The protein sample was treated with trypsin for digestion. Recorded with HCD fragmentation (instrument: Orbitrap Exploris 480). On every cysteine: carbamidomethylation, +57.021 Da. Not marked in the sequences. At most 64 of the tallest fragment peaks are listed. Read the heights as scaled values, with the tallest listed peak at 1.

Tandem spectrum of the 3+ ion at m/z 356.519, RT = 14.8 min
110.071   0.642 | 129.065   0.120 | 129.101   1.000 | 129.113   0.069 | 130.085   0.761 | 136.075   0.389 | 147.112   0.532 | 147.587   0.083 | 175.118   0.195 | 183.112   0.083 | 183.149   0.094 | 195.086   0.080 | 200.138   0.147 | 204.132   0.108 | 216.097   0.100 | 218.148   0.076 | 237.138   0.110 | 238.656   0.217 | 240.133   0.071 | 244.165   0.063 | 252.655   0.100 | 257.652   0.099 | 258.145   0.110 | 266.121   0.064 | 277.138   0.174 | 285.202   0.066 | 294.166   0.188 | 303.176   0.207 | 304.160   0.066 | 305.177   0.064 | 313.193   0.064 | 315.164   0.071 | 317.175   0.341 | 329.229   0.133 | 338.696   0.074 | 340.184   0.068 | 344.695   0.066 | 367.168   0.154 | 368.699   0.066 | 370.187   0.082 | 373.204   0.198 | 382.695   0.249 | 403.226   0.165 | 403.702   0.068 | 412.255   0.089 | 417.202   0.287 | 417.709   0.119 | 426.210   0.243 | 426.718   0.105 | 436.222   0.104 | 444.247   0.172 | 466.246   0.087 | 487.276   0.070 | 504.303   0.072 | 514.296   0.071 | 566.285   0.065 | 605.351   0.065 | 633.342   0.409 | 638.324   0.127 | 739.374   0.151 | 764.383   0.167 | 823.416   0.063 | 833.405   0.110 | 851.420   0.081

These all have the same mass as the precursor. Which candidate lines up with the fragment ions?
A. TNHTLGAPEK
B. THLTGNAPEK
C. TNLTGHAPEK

C fits best.

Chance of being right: 99%
What each peak is: {"y(1)": 147.112, "y(3)": 373.204, "y(4)": 444.247, "y(6)": 638.324, "y(7)": 739.374, "y(7)^2": 370.187, "b(2)": 216.097, "y(1)-H2O": 129.101, "y(1)-NH3": 130.085, "y(2)-H2O": 258.145, "H immonium": 110.071}